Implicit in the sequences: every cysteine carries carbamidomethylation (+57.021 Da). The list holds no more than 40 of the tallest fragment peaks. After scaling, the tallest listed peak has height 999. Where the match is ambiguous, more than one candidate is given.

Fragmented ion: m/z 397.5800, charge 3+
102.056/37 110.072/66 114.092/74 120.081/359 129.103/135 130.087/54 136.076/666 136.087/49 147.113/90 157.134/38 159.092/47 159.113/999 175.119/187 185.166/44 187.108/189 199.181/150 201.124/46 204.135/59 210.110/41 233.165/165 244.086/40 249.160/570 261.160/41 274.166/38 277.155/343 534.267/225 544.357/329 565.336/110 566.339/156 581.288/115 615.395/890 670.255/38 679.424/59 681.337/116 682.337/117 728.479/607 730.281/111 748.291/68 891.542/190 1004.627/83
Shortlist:
  SVLYIAGALKR (confidence 0.99)
PTMs: none | Molecular formula: C55H95N15O14 | Precursor error: -0.1 ppm | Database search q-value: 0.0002 | Source protein: Dynein heavy chain, putative (Tb11.02.0760, Q386I6) | Residues: 2098-2108 | Precursor neutral mass: 1189.718 Da | Order taken from the database: S1-V2, G7-K10
Annotation:
175.119	y1
544.357	y5
615.395	y6
728.479	y7
891.542	y8
1004.627	y9
187.108	b2
159.113	a2
249.160	internal LY-28
277.155	internal LY
136.076	imm(Y)

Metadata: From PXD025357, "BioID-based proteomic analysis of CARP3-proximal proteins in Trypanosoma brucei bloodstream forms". Organism: Trypanosoma brucei. Sample details: material: cells; time: bloodstream form. Protease for the digest: trypsin. Spectra from Q Exactive. The software merged each recognised isotope cluster into one peak at charge 1.